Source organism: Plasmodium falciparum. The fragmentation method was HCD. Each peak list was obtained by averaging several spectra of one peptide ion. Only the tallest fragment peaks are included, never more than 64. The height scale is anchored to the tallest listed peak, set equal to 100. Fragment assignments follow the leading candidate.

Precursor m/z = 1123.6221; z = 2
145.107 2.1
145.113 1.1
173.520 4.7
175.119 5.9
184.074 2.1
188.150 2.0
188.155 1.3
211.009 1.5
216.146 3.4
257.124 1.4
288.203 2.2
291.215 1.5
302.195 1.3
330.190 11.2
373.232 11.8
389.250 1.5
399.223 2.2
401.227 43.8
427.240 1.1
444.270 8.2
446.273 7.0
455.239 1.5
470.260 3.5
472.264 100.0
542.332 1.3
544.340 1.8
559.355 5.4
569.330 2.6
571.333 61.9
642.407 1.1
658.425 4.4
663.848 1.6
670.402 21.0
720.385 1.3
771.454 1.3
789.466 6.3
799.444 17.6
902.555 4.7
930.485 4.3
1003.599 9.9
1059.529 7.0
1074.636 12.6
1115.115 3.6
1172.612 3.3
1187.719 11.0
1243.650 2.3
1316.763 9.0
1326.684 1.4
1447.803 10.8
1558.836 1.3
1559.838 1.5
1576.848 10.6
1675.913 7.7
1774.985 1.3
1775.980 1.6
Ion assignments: {"intact tag": 145.107, "y1": 175.119, "a1": 188.150, "b1": 216.146, "internal-NAA": 257.124, "y2": 288.203, "a2": 302.195, "b2": 330.190, "a3": 373.232, "y3": 389.250, "internal-AVVE": 399.223, "b3": 401.227, "a4": 444.270, "y4": 446.273, "b4-17": 455.239, "b4": 472.264, "y5-17": 542.332, "y5": 559.355, "b5": 571.333, "a6": 642.407, "y6": 658.425, "b6": 670.402, "y7-18": 771.454, "y7": 789.466, "b7": 799.444, "y8": 902.555, "b8": 930.485, "y9": 1003.599, "b9": 1059.529, "y10": 1074.636, "parent-17^2+": 1115.115, "b10": 1172.612, "y11": 1187.719, "b11": 1243.650, "y12": 1316.763, "b12-18": 1326.684, "y13": 1447.803, "y14-18": 1558.836, "y14-18 13C": 1559.838, "y14": 1576.848, "y15": 1675.913, "y16": 1774.985, "y16 13C": 1775.980}
Likeliest peptide: [iTRAQ4plex]-ANAAVVEMELATLMVIGTLR
Confidence: firm, 99%
Lower-ranked matches: none found
Molecular formula: C95[13C]3H172N25[15N]O29S2
Calculated mass: 2245.2296 Da
Matched intensity: 95%
Bond coverage: 19 of 19
Protein match: Purine nucleoside phosphorylase (PNP, Q8I3X4)
Species: Plasmodium falciparum
Residues the ladder does not order: none